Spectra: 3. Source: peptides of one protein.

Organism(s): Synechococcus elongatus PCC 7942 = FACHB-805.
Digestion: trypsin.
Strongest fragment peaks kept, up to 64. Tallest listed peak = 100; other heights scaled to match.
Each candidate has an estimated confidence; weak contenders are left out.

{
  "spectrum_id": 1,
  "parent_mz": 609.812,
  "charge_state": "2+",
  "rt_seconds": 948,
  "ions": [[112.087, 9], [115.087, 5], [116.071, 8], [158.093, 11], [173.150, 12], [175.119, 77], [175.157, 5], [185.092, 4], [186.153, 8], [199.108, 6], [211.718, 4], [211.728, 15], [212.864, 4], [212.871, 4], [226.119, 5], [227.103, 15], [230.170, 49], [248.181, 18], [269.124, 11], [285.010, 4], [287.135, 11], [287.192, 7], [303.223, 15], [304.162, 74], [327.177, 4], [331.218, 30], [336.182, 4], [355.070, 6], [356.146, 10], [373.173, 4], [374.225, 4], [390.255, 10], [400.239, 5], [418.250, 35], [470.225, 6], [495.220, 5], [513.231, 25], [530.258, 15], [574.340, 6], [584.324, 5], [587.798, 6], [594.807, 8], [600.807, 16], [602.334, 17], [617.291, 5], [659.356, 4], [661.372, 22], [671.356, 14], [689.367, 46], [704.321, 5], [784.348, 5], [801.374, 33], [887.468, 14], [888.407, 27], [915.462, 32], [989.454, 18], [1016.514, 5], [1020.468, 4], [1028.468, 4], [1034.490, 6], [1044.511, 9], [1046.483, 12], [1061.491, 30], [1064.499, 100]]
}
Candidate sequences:
1) [+229.1629]-TSPSSPEER (prob. 99%)
Peak labels: y1+ (175.12) | y2+ (304.16) | y4+ (530.26) | y5+ (617.29) | y6+ (704.32) | y7+ (801.37) | y8+ (888.41) | b1+ (331.22) | b2+ (418.25) | b4+ (602.33) | b5+ (689.37) | b7+ (915.46) | b8+ (1044.51) | y1-NH3+ (158.09) | y2-NH3+ (287.14) | y4-NH3+ (513.23) | y7-NH3+ (784.35) | b2-H2O+ (400.24) | b4-H2O+ (584.32) | b5-H2O+ (671.36) | a1+ (303.22) | a2+ (390.26) | a4+ (574.34) | a5+ (661.37) | a7+ (887.47) | a8+ (1016.51) | parent-H2O++ (600.81) | internal SP (185.09) | internal PE-CO (199.11) | internal PE (227.10) | internal PEE (356.15) | imm R-NH3 (112.09) | whole tag (230.17)

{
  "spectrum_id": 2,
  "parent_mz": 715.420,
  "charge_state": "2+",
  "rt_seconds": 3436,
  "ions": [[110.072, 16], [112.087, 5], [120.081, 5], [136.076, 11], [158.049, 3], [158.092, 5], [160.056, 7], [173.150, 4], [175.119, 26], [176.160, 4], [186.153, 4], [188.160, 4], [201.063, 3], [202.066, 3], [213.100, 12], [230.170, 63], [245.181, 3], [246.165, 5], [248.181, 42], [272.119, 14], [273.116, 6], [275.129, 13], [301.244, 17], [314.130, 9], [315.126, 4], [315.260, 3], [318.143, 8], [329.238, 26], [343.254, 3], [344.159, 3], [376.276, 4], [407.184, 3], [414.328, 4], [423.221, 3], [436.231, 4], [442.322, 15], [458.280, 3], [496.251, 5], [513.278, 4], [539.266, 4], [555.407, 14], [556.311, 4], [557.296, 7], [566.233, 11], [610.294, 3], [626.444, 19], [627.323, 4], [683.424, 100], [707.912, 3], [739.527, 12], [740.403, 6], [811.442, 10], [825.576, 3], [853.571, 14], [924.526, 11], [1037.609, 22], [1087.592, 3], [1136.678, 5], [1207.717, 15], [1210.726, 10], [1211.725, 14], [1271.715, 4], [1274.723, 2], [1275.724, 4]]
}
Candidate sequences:
1) [+229.1629]-VILAINPSAM[+15.9949]R (prob. 99%)
Peak labels: y1+ (175.12) | b1+ (329.24) | b2+ (442.32) | b3+ (555.41) | b4+ (626.44) | b5+ (739.53) | b6+ (853.57) | y1-NH3+ (158.09) | y5-CH4SO+ (513.28) | y6-CH4SO+ (627.32) | y7-CH4SO+ (740.40) | y8-CH4SO+ (811.44) | y9-CH4SO+ (924.53) | y10-CH4SO+ (1037.61) | a1+ (301.24) | a2+ (414.33) | a6+ (825.58) | parent-CH4SO++ (683.42) | imm R-NH3 (112.09) | whole tag (230.17)

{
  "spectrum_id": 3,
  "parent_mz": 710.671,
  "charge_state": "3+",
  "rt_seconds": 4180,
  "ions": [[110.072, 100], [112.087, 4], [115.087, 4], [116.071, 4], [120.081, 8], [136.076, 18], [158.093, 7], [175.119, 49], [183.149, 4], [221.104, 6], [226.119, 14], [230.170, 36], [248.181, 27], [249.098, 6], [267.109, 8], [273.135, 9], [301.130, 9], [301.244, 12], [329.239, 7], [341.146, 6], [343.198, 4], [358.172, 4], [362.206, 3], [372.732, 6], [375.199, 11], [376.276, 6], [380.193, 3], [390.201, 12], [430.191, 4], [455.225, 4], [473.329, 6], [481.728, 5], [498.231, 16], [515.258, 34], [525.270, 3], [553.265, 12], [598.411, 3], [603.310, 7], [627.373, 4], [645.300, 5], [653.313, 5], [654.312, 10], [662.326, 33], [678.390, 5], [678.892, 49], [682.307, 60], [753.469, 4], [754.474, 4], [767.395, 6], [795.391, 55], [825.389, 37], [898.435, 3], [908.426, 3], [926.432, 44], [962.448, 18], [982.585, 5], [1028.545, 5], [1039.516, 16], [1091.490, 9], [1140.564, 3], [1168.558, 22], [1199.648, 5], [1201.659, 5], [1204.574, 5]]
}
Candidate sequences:
1) [+229.1629]-C[+57.0215]YEIMLEHYFPQDR (prob. 99%)
Peak labels: y1+ (175.12) | y4+ (515.26) | y5+ (662.33) | y6+ (825.39) | y7+ (962.45) | y7++ (481.73) | y8+ (1091.49) | y9+ (1204.57) | b1+ (390.20) | b2+ (553.27) | b3+ (682.31) | b4+ (795.39) | b5+ (926.43) | b6+ (1039.52) | b7+ (1168.56) | b8++ (653.31) | y1-NH3+ (158.09) | y4-NH3+ (498.23) | y5-NH3+ (645.30) | b5-H2O+ (908.43) | a1+ (362.21) | a2+ (525.27) | a3+ (654.31) | a4+ (767.40) | a5+ (898.44) | a7+ (1140.56) | internal PQ (226.12) | internal EH-H2O (249.10) | internal EH (267.11) | internal HY-CO (273.14) | internal HY (301.13) | internal PQD (341.15) | internal LEH (380.19) | imm H (110.07) | imm R-NH3 (112.09) | imm F (120.08) | imm Y (136.08) | whole tag (230.17)

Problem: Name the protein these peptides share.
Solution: Sulfate adenylyltransferase (sat, Q31RJ2).

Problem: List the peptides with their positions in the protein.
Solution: CYEIMLEHYFPQDR (243-256), VILAINPSAMR (257-267), TSPSSPEER (343-351).

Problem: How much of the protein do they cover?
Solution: The sequence coverage is 34 of 395 residues, equal to 9%.